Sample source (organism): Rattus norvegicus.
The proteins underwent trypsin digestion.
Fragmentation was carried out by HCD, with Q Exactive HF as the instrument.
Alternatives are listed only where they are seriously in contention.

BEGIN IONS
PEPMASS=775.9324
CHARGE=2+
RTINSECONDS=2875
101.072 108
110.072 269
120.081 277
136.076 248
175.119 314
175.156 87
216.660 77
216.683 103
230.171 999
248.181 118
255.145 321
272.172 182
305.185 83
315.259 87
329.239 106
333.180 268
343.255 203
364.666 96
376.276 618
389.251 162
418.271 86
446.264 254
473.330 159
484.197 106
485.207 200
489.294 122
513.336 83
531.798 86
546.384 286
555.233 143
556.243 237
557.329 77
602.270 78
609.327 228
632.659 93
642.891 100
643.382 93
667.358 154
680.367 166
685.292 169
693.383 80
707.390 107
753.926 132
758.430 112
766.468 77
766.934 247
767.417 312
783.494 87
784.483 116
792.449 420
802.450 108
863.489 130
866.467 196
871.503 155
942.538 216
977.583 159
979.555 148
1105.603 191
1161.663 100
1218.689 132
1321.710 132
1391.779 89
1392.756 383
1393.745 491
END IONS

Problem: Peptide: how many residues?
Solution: Length: 12 residues.

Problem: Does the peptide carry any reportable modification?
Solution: Yes, the following: a TMT 6/10/11-plex tag on the N-terminus.

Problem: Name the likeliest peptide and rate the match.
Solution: (tmt)-CLYASVLTAQPR 0.99

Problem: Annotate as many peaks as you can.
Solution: 175.119 = y1, 272.172 = y2, 871.503 = y8, 942.538 = y9, 1105.603 = y10, 1218.689 = y11, 333.180 = b1, 446.264 = b2, 609.327 = b3, 680.367 = b4, 866.467 = b6, 979.555 = b7, 255.145 = y2-NH3, 305.185 = a1, 418.271 = a2, 766.934 = prec-H2O²⁺, 767.417 = prec-NH3²⁺, 101.072 = Imm-Q, 136.076 = Imm-Y, 230.171 = cleaved tag

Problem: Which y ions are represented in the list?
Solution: y1, y2, y8, y9, y10 and y11.